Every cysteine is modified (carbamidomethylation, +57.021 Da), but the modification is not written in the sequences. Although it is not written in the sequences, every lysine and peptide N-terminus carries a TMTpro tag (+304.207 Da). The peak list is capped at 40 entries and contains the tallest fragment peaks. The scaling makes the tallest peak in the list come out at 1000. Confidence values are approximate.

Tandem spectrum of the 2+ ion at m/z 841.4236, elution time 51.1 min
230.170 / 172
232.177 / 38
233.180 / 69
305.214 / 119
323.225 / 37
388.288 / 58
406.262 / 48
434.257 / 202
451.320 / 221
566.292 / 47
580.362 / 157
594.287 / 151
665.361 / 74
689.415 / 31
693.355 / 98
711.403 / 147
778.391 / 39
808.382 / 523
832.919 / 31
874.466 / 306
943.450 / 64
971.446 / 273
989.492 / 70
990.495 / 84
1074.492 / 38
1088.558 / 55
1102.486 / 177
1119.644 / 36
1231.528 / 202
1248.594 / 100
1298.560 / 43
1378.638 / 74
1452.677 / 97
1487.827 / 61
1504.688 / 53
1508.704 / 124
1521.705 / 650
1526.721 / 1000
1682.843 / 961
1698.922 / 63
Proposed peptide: ECVDYMEK 99%
Modifications: only the fixed ones; Elemental formula: C60[13C]14H118N12[15N]4O23S2; Explained intensity: 46%; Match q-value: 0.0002; Residues the ladder does not order: none
Annotated peaks: {"y1": 451.320, "y2": 580.362, "y3": 711.403, "y4": 874.466, "y5": 989.492, "y6": 1088.558, "y7": 1248.594, "b1": 434.257, "b2": 594.287, "b3": 693.355, "b4": 808.382, "b5": 971.446, "b6": 1102.486, "b7": 1231.528, "a1": 406.262, "a2": 566.292, "a3": 665.361, "a5": 943.450, "a6": 1074.492, "whole tag": 305.214, "y5 isotope": 990.495}

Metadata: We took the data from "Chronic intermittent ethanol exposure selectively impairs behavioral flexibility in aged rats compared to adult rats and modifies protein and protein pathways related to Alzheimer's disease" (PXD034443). Organism: Rattus norvegicus. Experimental condition: material: hippocampus; time: young adult (8 weeks old at start); tmt mix: ethanol gavage and water gavage rats; fraction: 16. Digestion of the proteins employed trypsin. Acquisition was done on Q Exactive HF.